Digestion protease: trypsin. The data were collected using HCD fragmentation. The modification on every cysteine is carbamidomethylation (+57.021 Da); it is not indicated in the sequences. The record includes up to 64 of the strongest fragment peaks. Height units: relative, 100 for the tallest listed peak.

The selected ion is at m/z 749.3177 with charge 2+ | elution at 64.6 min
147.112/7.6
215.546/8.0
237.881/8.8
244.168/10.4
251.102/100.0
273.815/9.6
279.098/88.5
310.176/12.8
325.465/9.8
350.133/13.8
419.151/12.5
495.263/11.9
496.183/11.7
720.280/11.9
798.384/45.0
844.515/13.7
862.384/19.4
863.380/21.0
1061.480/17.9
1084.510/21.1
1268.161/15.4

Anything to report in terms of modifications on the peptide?
The answer is yes: oxidation on M9.

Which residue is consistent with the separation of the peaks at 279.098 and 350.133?
Gap 71.035: alanine (A), residue mass 71.037.

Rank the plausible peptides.
DYASAQGYM[Oxidation]GQYK
P(correct): 0.99

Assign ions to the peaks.
y1+ (147.112) | y2+ (310.176) | y4+ (495.263) | y7+ (862.384) | y9+ (1061.480) | b2+ (279.098) | b3+ (350.133) | y10-CH4SO+ (1084.510) | b4-H2O+ (419.151) | a2+ (251.102) | int(QGYM[Oxidation]) (496.183) | y7+ isotope (863.380)

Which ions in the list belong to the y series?
y1, y2, y4, y7 and y9.

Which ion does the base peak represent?
That's a2+ at m/z 251.102, in other words the first 2 residues (DY), charge 1+, minus CO.

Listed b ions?
b2 and b3.

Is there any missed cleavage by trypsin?
No missed sites.